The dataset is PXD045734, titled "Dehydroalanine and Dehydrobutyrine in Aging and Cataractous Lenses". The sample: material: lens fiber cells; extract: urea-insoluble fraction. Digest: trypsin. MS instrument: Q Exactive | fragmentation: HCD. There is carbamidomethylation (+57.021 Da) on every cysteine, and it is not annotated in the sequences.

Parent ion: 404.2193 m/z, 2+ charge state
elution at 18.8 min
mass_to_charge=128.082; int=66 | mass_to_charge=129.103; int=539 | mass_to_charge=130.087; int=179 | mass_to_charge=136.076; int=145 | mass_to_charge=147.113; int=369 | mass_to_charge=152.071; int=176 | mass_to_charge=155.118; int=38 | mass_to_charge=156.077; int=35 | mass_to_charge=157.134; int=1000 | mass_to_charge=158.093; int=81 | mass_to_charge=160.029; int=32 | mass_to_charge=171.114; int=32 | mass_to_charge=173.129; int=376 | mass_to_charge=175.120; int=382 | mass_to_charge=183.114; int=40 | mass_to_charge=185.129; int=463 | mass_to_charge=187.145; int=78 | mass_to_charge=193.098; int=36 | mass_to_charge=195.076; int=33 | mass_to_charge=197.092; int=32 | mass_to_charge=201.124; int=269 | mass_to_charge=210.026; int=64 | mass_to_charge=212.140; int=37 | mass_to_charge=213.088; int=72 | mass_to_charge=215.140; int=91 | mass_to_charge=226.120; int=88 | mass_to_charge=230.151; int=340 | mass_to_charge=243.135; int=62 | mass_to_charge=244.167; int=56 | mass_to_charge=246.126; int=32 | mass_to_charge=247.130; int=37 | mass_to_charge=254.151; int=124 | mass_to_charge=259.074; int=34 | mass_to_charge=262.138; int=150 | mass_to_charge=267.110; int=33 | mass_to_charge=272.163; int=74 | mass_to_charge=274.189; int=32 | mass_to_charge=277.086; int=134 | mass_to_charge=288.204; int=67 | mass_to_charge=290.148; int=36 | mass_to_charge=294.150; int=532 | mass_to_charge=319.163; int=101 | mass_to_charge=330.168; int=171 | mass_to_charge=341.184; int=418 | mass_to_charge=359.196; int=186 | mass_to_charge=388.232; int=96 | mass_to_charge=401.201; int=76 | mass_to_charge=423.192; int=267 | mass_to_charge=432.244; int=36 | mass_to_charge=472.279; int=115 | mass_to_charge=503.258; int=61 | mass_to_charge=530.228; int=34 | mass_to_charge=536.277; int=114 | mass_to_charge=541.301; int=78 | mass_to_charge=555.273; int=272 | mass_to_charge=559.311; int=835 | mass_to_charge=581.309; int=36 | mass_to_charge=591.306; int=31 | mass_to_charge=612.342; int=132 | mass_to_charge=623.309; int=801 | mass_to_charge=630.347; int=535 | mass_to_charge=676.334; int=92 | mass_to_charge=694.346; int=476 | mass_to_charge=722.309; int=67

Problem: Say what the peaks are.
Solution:
147.113 y1 +K
294.150 y2 +M[Oxidation]
423.192 y3 +E
536.277 y4 +I
623.309 y5 +S
694.346 y6 +A
185.129 b2 +LA
272.163 b3 +S
129.103 y1-H2O
130.087 y1-NH3
230.151 y2-CH4SO
359.196 y3-CH4SO
472.279 y4-CH4SO
559.311 y5-CH4SO
630.347 y6-CH4SO
676.334 y6-H2O
254.151 b3-H2O
157.134 a2
244.167 a3
330.168 SIE internal

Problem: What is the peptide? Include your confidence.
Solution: LASIEM[Oxidation]K (very high, 99%)

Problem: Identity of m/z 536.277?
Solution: At m/z 536.277: y4, corresponding to the last 4 residues (IEMK), charge 1+.